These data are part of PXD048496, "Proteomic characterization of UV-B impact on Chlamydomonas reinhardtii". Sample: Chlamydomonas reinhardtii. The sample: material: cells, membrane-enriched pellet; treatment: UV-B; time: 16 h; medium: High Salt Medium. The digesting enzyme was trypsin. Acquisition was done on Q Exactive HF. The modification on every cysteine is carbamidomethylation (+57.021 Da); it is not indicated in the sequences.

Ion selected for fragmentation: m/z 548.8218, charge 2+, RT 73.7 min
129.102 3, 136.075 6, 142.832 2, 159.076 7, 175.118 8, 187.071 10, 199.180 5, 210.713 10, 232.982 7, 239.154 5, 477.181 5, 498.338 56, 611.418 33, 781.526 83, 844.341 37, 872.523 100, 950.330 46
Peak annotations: 175.12: y1 +R | 498.34: y4 +PLL | 611.42: y5 +L | 781.53: y7 +GL | 187.07: b2 +DA | 159.08: a2
Best candidate: DAEGLLPLLR
Assignment confidence: 0.99
Alternative assignments: none
Chemical formula: C49H85N13O15
Explained intensity: 47%
Cleavages seen: 5 of 9
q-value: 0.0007
Taxon: Chlamydomonas reinhardtii
Precursor neutral mass: 1095.629 Da
Stretches of unproven order: D1-A2, G4-L5, P7-L9